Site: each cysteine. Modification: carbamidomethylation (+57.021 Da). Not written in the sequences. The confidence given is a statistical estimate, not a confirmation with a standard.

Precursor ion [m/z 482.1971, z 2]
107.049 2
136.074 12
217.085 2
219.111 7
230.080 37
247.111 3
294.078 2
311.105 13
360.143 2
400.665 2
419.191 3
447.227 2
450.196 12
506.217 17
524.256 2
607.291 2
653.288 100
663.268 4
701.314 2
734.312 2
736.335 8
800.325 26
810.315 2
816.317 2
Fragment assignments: immonium Y at 136.074; b2 at 311.105; y6 2+ at 400.665; y3 at 419.191; precursor-CH4SO 2+ at 450.196; y4 at 506.217; y5 at 653.288; b5 at 701.314; y6 at 800.325
Possible sequences:
1) YM(+15.99)FSRDE | almost certain
Modifications: oxidation on M2; Error: -0.8 ppm; Intensity explained: 71%; Bonds covered: 5 of 6; Observed mass: 962.380 Da; Order not shown by the fragments: D6-E7

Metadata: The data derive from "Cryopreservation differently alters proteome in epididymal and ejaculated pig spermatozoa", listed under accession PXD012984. This sample is of Sus scrofa domesticus origin. Sample conditions: material: spermatozoa. Proteins were cut into peptides with trypsin. Instrument = TripleTOF 5600.